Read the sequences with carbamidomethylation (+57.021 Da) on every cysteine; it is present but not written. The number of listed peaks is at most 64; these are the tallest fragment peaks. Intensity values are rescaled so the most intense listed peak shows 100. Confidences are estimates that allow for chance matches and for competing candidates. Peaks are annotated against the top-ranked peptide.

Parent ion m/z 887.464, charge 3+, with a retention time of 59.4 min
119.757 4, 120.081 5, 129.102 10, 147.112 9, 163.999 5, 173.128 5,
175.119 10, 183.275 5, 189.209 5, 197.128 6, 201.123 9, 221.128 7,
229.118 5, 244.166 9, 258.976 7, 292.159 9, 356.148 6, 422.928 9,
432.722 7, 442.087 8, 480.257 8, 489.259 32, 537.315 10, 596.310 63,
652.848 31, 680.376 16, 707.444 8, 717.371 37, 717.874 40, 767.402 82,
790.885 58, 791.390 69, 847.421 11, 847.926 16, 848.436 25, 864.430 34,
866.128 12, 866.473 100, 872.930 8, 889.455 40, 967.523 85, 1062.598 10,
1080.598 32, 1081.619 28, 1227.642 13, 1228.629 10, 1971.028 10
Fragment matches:
175.119,y1 +R
480.257,y4 +GTF
680.376,y6 +SI
767.402,y7 +S
866.473,y8 +V
967.523,y9 +T
1080.598,y10 +L
1227.642,y11 +M[Oxidation]
201.123,b2 +SL
864.430,b8
432.722,b8 2+
489.259,b9 2+ +I
596.310,b11 2+ +VD
652.848,b12 2+ +L
717.371,b13 2+ +E
790.885,b14 2+ +M[Oxidation]
847.421,b15 2+ +L
1062.598,y10-H2O
889.455,b16-NH3 2+
173.128,a2
866.128,p-CH4SO 3+
229.118,int DL
120.081,Imm-F
717.874,b13 2+ 13C
791.390,b14 2+ 13C
847.926,b15 2+ 13C
Best hit: SLSGPREHIVDLEM[Oxidation]LTVSSIGTFR
Assignment confidence: 99%
Not ruled out: none
Modifications: oxidation on M14; Chemical formula: C115H190N32O38S; Calculated monoisotopic mass: 2659.3640 Da; Intensity explained: 81%; Bond coverage: 13 of 23; Organism: Homo sapiens; Measured neutral mass: 2659.370 Da; Residues the ladder does not order: S1-L2, S3-H8, V10-D11, S19-I20, G21-F23

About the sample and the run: Species sampled: Homo sapiens. Protease: trypsin. Peptides were fragmented with HCD.